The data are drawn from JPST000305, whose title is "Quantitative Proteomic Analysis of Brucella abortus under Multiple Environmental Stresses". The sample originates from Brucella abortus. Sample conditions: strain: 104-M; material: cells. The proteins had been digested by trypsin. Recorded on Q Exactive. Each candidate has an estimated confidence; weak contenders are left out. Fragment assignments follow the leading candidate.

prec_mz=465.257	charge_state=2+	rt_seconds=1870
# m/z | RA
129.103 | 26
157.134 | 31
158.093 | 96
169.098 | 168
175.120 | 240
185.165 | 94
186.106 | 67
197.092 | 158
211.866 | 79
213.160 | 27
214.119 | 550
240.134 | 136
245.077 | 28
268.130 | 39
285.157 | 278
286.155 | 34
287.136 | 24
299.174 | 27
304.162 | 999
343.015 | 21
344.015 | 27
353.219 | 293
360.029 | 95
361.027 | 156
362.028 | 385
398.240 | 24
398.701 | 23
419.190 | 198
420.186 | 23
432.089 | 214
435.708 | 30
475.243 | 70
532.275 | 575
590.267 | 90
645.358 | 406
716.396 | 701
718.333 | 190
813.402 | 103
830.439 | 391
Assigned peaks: y1-NH3 = 158.093 | y1 = 175.120 | b2-NH3 = 197.092 | b2 = 214.119 | internal DE = 245.077 | b3-NH3 = 268.130 | b3 = 285.157 | y2-H2O = 286.155 | y2-NH3 = 287.136 | internal NAL = 299.174 | y2 = 304.162 | b4 = 398.240 | y3 = 419.190 | y4 = 532.275 | y5 = 645.358 | y6 = 716.396 | y7 = 830.439
Candidates:
1) VNALIDER (0.99)
Modifications: none; Matched intensity: 67%; Backbone bonds with an ion: 7 of 7; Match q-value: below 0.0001; Taxon: Brucella abortus; Residues whose order the peaks leave open: none